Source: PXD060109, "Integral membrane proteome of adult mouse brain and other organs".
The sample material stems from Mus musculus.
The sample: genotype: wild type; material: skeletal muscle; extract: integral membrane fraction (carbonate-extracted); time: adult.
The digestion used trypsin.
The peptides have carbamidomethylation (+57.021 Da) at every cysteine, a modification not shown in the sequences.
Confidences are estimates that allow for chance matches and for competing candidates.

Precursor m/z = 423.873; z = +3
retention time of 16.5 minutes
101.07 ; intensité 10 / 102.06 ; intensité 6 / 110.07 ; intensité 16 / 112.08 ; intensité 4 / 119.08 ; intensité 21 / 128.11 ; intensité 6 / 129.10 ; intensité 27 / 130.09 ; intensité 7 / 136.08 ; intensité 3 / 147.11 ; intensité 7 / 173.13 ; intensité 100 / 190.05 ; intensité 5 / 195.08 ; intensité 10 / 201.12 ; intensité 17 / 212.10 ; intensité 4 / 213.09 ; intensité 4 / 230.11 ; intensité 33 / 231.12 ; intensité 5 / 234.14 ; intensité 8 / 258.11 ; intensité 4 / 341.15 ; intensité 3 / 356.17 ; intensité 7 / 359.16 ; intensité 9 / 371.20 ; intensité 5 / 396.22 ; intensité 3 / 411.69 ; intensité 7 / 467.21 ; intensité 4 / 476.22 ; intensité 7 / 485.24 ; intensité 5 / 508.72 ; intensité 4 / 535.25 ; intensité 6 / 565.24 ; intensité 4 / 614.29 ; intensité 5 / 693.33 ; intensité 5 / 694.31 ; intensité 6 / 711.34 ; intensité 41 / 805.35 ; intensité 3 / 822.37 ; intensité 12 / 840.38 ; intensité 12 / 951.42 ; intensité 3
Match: TVTQEPENHSK
Assignment confidence: near certain
Cleavages seen: 8 of 10 | Protein: ATP-binding cassette sub-family D member 2 (Abcd2, Q61285) | Organism: Mus musculus | Order not shown by the fragments: T1-V2, T3-Q4
Ion assignments:
101.07	Q immonium
102.06	E immonium
110.07	H immonium
129.10	y1-H2O
130.09	y1-NH3
147.11	y1
173.13	a2
201.12	b2
212.10	internal TQ-H2O
230.11	internal TQ
234.14	y2
258.11	internal QE
341.15	internal PEN
356.17	y6(2+)
359.16	internal TQE
371.20	y3
411.69	y7-H2O(2+)
476.22	y8-NH3(2+)
485.24	y4
535.25	y9(2+)
565.24	internal PENHS
614.29	y5
693.33	y6-H2O
694.31	y6-NH3
711.34	y6
822.37	y7-H2O
840.38	y7
951.42	y8-NH3